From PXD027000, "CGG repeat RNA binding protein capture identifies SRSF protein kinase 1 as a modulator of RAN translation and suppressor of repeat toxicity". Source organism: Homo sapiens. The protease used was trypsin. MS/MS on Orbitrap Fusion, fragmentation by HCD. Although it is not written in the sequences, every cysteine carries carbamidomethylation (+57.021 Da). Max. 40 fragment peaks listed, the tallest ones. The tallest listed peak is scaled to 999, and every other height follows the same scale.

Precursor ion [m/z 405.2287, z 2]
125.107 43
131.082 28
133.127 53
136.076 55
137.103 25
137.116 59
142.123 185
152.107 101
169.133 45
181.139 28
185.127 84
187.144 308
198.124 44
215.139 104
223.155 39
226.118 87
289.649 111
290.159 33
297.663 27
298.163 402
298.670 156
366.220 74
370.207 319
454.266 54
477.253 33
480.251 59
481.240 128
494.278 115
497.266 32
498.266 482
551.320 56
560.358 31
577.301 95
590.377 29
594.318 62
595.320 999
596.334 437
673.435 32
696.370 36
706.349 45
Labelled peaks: [(185.127, "y1 +R[Label:13C(6)15N(4)]"), (370.207, "y3 +GQ"), (498.266, "y4 +Q"), (595.320, "y5 +P"), (298.163, "y5^2+"), (696.370, "y6 +T"), (215.139, "b2 +LT"), (481.240, "y4-NH3"), (289.649, "y5-NH3^2+"), (187.144, "a2"), (198.124, "int PQ-CO"), (226.118, "int PQ")]
Matches:
#1 LTPQGQR[Label:13C(6)15N(4)] (0.99)
Elemental formula: C27[13C]6H58N8[15N]4O11
Mass error: -0.3 ppm
Matched intensity: 60%
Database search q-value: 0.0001
Neutral mass: 808.443 Da
Stretches of unproven order: G5-Q6